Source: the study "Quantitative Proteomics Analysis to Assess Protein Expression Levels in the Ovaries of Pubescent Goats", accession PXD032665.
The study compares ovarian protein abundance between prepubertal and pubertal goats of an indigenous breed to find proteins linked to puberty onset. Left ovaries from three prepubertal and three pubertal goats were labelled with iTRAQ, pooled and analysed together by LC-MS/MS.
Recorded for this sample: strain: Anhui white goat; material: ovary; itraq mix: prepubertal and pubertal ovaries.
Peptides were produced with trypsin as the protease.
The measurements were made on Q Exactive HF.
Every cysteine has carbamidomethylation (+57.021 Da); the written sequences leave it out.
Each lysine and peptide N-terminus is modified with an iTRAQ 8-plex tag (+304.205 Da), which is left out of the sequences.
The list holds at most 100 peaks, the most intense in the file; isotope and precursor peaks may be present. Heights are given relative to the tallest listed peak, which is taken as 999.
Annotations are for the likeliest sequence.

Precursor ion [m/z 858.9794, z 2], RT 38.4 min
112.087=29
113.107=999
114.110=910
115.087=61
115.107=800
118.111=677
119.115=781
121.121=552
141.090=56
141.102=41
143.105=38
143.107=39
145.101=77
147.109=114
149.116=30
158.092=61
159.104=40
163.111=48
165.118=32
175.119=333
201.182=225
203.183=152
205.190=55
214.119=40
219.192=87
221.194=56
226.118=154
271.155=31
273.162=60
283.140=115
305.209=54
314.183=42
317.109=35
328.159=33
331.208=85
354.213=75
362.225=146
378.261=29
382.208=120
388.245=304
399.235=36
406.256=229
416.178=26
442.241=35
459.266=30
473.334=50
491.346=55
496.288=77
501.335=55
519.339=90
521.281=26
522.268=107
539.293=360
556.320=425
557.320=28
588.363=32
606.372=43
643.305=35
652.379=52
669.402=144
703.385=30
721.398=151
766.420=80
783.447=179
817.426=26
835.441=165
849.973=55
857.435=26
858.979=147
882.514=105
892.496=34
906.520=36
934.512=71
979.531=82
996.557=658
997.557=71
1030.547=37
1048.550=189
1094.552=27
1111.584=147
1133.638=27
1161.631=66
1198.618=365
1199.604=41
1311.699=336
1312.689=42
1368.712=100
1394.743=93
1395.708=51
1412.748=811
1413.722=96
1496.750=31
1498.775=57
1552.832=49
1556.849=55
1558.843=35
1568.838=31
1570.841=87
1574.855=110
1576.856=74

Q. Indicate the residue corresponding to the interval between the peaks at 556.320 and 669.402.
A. Gap 113.082: leucine or isoleucine (L/I), residue mass 113.084.

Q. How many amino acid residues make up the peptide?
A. It contains 13 residues.

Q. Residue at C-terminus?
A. R (arginine).

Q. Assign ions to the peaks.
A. 112.087 is immonium R-NH3 | 113.107 is tag reporter | 114.110 is tag reporter | 115.107 is tag reporter | 118.111 is tag reporter | 119.115 is tag reporter | 121.121 is tag reporter | 158.092 is y1-NH3 | 175.119 is y1 | 214.119 is internal NV | 226.118 is internal PQ | 283.140 is internal PQG | 305.209 is whole tag | 314.183 is y3-NH3 | 317.109 is internal SDN | 328.159 is internal NVN | 331.208 is y3 | 378.261 is a1 | 382.208 is internal PQGV | 406.256 is b1 | 416.178 is internal SDNV | 442.241 is y4-NH3 | 459.266 is y4 | 491.346 is a2 | 501.335 is b2-H2O | 519.339 is b2 | 539.293 is y5-NH3 | 556.320 is y5 | 557.320 is y5 isotope | 588.363 is b3-H2O | 606.372 is b3 | 652.379 is y6-NH3 | 669.402 is y6 | 703.385 is b4-H2O | 721.398 is b4 | 766.420 is y7-NH3 | 783.447 is y7 | 817.426 is b5-H2O | 835.441 is b5 | 849.973 is p-H2O^2+ | 858.979 is p^2+ | 882.514 is y8 | 906.520 is a6 | 934.512 is b6 | 979.531 is y9-NH3 | 996.557 is y9 | 997.557 is y9 isotope | 1030.547 is b7-H2O | 1048.550 is b7 | 1094.552 is y10-NH3 | 1111.584 is y10 | 1133.638 is a8 | 1161.631 is b8 | 1198.618 is y11 | 1311.699 is y12

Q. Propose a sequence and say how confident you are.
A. TLSDNVNLPQGVR (99%)

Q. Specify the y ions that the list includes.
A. y1, y3, y4, y5, y6, y7, y8, y9, y10, y11 and y12.

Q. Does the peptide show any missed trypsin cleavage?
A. No missed cleavages.

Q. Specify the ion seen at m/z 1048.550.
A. The peak at m/z 1048.550 belongs to b7, i.e. the first 7 residues (TLSDNVN), charge 1+.

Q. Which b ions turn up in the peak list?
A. b1, b2, b3, b4, b5, b6, b7 and b8.